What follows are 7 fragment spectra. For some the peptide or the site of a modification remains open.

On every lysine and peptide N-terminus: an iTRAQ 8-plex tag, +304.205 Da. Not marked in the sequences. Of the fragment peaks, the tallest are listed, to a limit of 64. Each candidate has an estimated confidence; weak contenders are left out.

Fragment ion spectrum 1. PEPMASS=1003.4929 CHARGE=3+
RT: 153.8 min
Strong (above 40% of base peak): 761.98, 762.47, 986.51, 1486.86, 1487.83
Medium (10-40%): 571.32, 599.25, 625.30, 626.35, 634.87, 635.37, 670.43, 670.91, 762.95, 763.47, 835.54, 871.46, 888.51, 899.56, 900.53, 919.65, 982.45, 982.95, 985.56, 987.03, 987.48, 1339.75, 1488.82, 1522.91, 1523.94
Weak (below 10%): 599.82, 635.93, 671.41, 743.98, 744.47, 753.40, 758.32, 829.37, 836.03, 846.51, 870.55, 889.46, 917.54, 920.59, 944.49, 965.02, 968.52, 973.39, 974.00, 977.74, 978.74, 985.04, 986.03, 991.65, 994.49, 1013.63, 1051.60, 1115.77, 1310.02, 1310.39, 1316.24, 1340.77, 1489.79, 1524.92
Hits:
1. EEIDQMFAAFPPDVTGNLDYK (probable, 90%)
PTMs: only the fixed ones
Explained intensity: 32%
Residues the ladder does not order: E1-Q5, M6-A8, P11-T15, G16-K21
Annotation:
1013.63: y6
1522.91: y11
761.98: y11^2+
835.54: y12^2+
871.46: y13^2+
919.65: b5
1339.75: b9
1486.86: b10
743.98: b10^2+
920.59: b5 13C
1340.77: b9 13C
1487.83: b10 13C
1523.94: y11 13C

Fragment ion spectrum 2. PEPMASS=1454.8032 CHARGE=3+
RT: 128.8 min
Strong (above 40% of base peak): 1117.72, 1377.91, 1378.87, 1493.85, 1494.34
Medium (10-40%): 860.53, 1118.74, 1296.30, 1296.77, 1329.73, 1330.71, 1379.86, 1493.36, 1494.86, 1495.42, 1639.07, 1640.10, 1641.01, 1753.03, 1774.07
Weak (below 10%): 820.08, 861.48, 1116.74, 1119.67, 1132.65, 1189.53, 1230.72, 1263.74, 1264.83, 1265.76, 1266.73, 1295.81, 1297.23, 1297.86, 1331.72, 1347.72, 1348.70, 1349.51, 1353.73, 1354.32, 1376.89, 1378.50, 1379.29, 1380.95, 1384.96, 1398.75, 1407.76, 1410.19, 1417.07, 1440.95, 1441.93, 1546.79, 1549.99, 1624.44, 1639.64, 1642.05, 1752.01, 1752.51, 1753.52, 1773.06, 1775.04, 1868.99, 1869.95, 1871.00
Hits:
1. ASPATQPPPLLPPSNPGPDATVVGSAPTPLLPPSATAAAK (uncertain, 60%)
2. another sequence or form (uncertain, 40%)
Annotation:
1117.72: y9
1230.72: y10
1440.95: y12
1639.07: y14
820.08: y14^2+
1295.81: y25^2+
1493.36: y29^2+
1549.99: y30^2+
1752.01: y34^2+
860.53: b6
1264.83: b10
1377.91: b11
1773.06: b15
861.48: b6 13C
1118.74: y9 13C
1265.76: b10 13C
1441.93: y12 13C
1774.07: b15 13C

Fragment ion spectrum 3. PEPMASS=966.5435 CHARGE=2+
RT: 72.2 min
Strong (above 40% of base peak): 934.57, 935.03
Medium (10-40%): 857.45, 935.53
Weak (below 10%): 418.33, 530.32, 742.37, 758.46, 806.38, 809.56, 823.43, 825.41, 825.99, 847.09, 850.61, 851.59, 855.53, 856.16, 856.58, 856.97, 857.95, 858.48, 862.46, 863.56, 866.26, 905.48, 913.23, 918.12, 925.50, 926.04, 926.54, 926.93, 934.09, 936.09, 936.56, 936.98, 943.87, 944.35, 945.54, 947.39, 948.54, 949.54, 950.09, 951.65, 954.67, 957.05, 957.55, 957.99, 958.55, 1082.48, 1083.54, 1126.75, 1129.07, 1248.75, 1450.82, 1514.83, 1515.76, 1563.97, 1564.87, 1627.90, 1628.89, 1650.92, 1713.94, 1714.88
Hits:
1. IKFEM[Oxidation]EQNLR (probable, 90%)
PTMs: oxidation on M5
Explained intensity: 10%
Residues the ladder does not order: F3-E4, M5-E6, Q7-R10
Annotation:
530.32: y4
806.38: y6
1082.48: y8
1514.83: y9
850.61: b2
1126.75: b4
1627.90: b8-NH3
957.55: p-H2O^2+
851.59: b2 13C
1083.54: y8 13C
1515.76: y9 13C
1628.89: b8-NH3 13C

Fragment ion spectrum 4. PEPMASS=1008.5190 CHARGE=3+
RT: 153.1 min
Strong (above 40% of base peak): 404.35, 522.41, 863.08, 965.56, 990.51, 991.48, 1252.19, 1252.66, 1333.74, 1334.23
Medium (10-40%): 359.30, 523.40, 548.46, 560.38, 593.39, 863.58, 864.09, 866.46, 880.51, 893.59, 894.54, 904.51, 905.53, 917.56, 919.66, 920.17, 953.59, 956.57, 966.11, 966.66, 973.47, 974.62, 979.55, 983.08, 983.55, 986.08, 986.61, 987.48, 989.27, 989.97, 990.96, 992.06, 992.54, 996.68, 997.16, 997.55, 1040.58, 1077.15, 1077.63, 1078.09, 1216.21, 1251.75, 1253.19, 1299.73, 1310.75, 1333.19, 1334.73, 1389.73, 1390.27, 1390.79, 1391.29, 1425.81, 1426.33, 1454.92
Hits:
1. VPPETIDSVIVGNVMQSSSDAAYLAR (probable, 90%)
PTMs: only the fixed ones
Explained intensity: 31%
Residues the ladder does not order: P2-V11, G12-V14, M15-Q16, S19-A21, A25-R26
Annotation:
359.30: y3
522.41: y4
593.39: y5
866.46: y8
953.59: y9
1040.58: y10
1299.73: y12
1310.75: y25^2+
404.35: b1
1454.92: b11
863.08: b14^2+
1216.21: b21^2+
1251.75: b22^2+
1333.19: b23^2+
1389.73: b24^2+
919.66: b15-H2O^2+
983.55: b16-H2O^2+
523.40: y4 13C

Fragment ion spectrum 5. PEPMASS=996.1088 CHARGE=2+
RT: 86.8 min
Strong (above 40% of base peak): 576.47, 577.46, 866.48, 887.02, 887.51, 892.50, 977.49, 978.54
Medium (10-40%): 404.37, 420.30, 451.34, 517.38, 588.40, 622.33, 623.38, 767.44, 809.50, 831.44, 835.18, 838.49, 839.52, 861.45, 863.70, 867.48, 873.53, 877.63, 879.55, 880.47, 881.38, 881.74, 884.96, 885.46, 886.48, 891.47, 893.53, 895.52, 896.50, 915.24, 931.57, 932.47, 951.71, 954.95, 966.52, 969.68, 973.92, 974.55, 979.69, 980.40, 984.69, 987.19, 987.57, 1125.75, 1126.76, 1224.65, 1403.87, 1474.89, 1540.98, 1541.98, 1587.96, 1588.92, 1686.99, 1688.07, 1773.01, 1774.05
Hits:
1. VLAYDKLEK (probable, 90%)
PTMs: only the fixed ones
Explained intensity: 23%
Residues the ladder does not order: Y4-D5, K6-E8
Annotation:
451.34: y1
1125.75: y4
1403.87: y6
1474.89: y7
1587.96: y8
404.37: b1
517.38: b2
588.40: b3
866.48: b5
1540.98: b8
838.49: a5
987.19: p-H2O^2+
867.48: b5 13C
1126.76: y4 13C
1541.98: b8 13C
1588.92: y8 13C

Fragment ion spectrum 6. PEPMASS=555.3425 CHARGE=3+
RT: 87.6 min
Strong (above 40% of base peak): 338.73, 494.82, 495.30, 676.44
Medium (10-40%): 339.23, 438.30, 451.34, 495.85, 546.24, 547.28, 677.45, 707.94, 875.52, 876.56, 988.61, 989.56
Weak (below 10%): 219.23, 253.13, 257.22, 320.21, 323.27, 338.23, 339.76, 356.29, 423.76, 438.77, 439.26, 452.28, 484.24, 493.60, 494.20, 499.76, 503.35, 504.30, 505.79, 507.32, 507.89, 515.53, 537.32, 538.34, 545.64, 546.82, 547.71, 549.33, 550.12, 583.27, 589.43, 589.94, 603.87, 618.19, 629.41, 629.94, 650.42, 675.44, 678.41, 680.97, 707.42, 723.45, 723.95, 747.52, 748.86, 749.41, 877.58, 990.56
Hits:
1. TLVEAGLPQK (secure, 99%)
PTMs: only the fixed ones
Explained intensity: 55%
Residues the ladder does not order: L2-E4, P8-Q9
Annotation:
451.34: y1
676.44: y3
338.73: y3^2+
423.76: y5^2+
629.94: y9^2+
747.52: b4
875.52: b6
438.30: b6^2+
988.61: b7
494.82: b7^2+
677.45: y3 13C
876.56: b6 13C
989.56: b7 13C

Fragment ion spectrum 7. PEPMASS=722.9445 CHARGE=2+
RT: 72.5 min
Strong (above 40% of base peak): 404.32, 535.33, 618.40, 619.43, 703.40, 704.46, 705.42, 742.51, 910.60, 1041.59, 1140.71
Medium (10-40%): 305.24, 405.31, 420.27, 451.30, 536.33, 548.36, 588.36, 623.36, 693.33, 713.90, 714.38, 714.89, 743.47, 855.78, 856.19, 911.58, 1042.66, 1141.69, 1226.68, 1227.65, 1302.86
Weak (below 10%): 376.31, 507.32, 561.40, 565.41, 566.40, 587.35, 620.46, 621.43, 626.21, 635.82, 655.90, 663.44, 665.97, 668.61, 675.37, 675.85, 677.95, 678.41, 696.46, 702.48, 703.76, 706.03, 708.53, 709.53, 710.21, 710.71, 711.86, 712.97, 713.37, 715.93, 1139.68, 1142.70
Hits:
1. VMPAPPPK (probable, 95%)
PTMs: only the fixed ones
Explained intensity: 46%
Residues the ladder does not order: P3-A4
Annotation:
451.30: y1
548.36: y2
742.51: y4
910.60: y6
1041.59: y7
404.32: b1
535.33: b2
703.40: b4
376.31: a1
507.32: a2
713.90: p-H2O^2+
405.31: b1 13C
536.33: b2 13C
743.47: y4 13C
911.58: y6 13C
1042.66: y7 13C

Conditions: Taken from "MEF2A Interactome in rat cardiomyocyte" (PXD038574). This one is from Rattus norvegicus. Affinity purification of Flag-tagged MEF2A from primary neonatal rat cardiomyocytes was used to define the MEF2A interactome. The sample was digested using trypsin. These are CID spectra acquired on Orbitrap Fusion. MS2 resolution: low (0.5 m/z tolerance).